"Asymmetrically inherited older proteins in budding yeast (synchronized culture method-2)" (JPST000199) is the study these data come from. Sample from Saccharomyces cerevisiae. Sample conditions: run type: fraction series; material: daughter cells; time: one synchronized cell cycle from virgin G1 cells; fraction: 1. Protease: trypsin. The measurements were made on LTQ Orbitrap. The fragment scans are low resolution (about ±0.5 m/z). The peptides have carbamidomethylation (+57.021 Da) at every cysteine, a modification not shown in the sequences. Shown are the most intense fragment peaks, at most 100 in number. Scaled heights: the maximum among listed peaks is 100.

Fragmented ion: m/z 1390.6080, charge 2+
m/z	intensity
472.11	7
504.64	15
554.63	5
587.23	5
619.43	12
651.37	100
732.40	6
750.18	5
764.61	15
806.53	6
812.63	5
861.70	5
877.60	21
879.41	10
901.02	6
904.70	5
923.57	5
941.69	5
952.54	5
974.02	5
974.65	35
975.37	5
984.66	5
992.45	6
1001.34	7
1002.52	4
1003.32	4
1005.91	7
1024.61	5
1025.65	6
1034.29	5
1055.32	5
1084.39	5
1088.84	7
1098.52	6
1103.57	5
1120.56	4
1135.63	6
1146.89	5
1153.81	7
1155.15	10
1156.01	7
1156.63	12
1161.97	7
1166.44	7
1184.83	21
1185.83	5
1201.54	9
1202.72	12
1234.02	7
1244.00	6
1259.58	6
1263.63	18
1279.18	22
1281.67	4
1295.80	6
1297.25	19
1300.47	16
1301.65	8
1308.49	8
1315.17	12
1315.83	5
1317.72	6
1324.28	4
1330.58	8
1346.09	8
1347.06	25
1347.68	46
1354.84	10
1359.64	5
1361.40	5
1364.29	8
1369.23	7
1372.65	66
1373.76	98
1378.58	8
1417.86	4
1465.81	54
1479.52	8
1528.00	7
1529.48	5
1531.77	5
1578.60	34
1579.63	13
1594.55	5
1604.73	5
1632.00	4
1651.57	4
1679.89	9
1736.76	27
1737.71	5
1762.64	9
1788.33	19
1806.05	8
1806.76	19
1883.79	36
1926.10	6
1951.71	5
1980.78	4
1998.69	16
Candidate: EECADYEFGTLSDCEPIIPMYLK [near certain, 99%]
PTMs: only the fixed ones | Monoisotopic mass: 2779.2067 Da | Error: -1.9 ppm | Measured neutral mass: 2779.201 Da
Fragment annotation:
- 472.11: b4-H2O
- 587.23: b5-H2O
- 651.37: y5
- 750.18: b6-H2O
- 764.61: y6
- 877.60: y7
- 879.41: b7-H2O
- 974.65: y8
- 1103.57: y9
- 1202.72: b10
- 1263.63: y10
- 1378.58: y11
- 1465.81: y12
- 1578.60: y13
- 1579.63: y13 13C
- 1679.89: y14
- 1736.76: y15
- 1737.71: y15 13C
- 1806.76: b15
- 1883.79: y16
- 1998.69: b17-H2O